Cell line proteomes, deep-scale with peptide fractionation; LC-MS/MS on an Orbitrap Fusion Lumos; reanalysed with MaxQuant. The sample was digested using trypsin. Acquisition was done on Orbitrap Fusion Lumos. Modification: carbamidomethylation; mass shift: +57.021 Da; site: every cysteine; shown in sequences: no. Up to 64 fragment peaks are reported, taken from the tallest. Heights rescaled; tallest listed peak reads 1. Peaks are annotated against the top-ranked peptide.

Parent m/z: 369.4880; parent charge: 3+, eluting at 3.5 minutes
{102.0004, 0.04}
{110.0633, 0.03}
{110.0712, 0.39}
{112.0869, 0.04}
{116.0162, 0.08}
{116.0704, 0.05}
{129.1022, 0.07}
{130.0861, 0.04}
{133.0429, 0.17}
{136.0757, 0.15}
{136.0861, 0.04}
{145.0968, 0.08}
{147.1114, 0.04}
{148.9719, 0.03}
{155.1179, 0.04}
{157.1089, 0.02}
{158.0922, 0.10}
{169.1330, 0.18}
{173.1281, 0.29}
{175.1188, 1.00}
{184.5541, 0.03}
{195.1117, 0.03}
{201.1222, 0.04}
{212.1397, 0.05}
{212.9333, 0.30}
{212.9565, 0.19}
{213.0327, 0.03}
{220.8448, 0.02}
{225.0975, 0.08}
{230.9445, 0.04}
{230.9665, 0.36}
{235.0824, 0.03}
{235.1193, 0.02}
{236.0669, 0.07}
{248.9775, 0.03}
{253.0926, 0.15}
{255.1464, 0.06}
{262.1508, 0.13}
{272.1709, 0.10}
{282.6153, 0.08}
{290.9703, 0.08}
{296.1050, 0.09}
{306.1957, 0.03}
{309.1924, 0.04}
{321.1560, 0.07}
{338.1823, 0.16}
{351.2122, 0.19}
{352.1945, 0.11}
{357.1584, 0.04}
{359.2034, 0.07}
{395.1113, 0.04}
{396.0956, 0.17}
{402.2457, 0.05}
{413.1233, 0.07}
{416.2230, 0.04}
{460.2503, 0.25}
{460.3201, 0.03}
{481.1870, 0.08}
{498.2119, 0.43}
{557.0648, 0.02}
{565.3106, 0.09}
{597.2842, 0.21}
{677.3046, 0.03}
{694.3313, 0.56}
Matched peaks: 175.1188 [y1 +R]; 338.1823 [y2 +Y]; 498.2119 [y3 +C]; 597.2842 [y4 +V]; 694.3313 [y5 +P]; 413.1233 [b3 +CDH]; 157.1089 [y1-H2O]; 158.0922 [y1-NH3]; 321.1560 [y2-NH3]; 481.1870 [y3-NH3]; 677.3046 [y5-NH3]; 395.1113 [b3-H2O]; 133.0429 [a1]; 225.0975 [DH-CO internal]; 235.1193 [HP internal]; 253.0926 [DH internal]; 357.1584 [PVC internal]; 110.0712 [immonium H]; 112.0869 [immonium R-NH3]; 136.0757 [immonium Y]
Sequence: CDHPVCYR, probability 99%
Molecular formula: C45H67N15O14S2; Mass error: -1.0 ppm; Intensity explained: 50%; Bond coverage: 5 of 7; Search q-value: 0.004; Precursor neutral mass: 1105.442 Da